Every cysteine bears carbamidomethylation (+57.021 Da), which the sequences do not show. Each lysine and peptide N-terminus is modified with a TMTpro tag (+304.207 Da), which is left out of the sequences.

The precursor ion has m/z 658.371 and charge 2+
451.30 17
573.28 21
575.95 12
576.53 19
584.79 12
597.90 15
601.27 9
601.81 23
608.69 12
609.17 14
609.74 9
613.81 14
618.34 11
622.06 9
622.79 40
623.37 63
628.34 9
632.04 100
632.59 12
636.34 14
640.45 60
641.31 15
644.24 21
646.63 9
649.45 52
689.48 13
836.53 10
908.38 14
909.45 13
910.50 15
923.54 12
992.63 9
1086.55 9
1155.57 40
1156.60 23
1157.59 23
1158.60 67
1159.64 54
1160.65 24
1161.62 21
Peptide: TLGLFSSMR
Probability: 0.90
Mods: only the fixed ones; Chemical formula: C52[13C]7H99N13[15N]2O16S; Calculated monoisotopic mass: 1314.7290 Da; Bonds covered: 5 of 8; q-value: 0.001; Precursor neutral mass: 1314.727 Da
Peak labels:
451.30 17 n/a
573.28 21 n/a
575.95 12 n/a
576.53 19 b3
584.79 12 n/a
597.90 15 n/a
601.27 9 n/a
601.81 23 n/a
608.69 12 n/a
609.17 14 n/a
609.74 9 n/a
613.81 14 n/a
618.34 11 n/a
622.06 9 n/a
622.79 40 n/a
623.37 63 n/a
628.34 9 n/a
632.04 100 n/a
632.59 12 n/a
636.34 14 n/a
640.45 60 n/a
641.31 15 n/a
644.24 21 n/a
646.63 9 n/a
649.45 52 parent-H2O++
689.48 13 b4
836.53 10 b5
908.38 14 n/a
909.45 13 n/a
910.50 15 y8
923.54 12 b6
992.63 9 b7-H2O
1086.55 9 n/a
1155.57 40 n/a
1156.60 23 n/a
1157.59 23 n/a
1158.60 67 n/a
1159.64 54 n/a
1160.65 24 n/a
1161.62 21 n/a

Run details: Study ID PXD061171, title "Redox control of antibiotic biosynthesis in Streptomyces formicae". Organism: Streptomyces formicae. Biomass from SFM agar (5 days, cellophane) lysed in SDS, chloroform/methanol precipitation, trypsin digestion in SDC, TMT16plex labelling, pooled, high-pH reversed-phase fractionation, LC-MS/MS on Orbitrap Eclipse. Sample details: material: whole-cell biomass; medium: SFM agar; time: 5 days growth. Digested with trypsin. These are CID spectra acquired on Orbitrap Eclipse. The fragment scans are low resolution (about ±0.5 m/z).